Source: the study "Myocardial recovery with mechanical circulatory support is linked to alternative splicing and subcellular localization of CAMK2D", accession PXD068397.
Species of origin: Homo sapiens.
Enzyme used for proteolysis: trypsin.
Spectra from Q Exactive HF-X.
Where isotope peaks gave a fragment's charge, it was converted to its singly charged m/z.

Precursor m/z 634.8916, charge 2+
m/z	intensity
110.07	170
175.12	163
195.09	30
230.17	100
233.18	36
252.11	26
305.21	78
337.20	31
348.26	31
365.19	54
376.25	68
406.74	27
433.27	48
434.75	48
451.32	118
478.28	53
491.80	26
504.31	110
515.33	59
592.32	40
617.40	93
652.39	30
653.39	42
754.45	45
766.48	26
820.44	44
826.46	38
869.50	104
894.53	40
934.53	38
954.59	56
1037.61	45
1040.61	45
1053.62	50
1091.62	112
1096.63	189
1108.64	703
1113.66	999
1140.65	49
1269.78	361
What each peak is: y1+ 175.12; y5+ 515.33; y6+ 652.39; b1+ 376.25; b2+ 504.31; b3+ 617.40; b4+ 754.45; b6++ 434.75; a1+ 348.26; immonium H 110.07; cleaved tag 305.21
ID: [TMTpro]-AQIHGGILR - 0.99
Elemental formula: C50[13C]7H98N16[15N]2O14 | Matched intensity: 20% | Cleavages seen: 6 of 8